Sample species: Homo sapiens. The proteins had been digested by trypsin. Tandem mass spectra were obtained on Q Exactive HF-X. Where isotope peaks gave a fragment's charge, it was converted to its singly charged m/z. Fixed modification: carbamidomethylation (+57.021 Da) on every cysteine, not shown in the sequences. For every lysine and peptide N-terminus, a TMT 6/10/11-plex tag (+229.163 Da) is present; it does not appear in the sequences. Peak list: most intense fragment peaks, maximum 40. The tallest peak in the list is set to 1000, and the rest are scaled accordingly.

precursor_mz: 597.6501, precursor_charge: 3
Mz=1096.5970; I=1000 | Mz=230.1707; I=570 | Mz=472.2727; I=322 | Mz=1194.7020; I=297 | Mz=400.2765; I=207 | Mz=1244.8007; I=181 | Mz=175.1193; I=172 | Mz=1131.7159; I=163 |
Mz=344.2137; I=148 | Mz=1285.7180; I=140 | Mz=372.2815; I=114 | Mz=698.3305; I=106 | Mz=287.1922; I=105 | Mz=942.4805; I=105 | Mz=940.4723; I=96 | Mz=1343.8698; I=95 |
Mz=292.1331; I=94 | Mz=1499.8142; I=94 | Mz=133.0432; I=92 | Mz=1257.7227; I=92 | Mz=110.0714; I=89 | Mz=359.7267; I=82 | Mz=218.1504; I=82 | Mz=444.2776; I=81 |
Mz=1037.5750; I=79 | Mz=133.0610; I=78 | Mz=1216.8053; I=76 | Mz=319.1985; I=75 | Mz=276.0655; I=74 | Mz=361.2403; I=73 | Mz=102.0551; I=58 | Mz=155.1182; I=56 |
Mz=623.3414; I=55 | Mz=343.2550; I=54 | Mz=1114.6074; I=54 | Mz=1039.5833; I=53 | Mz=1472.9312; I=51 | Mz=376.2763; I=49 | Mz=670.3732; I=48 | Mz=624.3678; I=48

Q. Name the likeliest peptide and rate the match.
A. NQPTEEKVDCI (very strong, 99%)

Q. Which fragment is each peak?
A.
102.0551	Imm-E
133.0432	Imm-C(cam)
230.1707	intact tag
292.1331	y2
344.2137	b1
444.2776	a2
472.2727	b2
670.3732	b4
1257.7227	a7
1285.7180	b7
1499.8142	b9

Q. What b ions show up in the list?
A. b1, b2, b4, b7 and b9.

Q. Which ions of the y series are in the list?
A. y2.

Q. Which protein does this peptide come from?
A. N(4)-(beta-N-acetylglucosaminyl)-L-asparaginase (AGA, P20933), residues 336 to 346.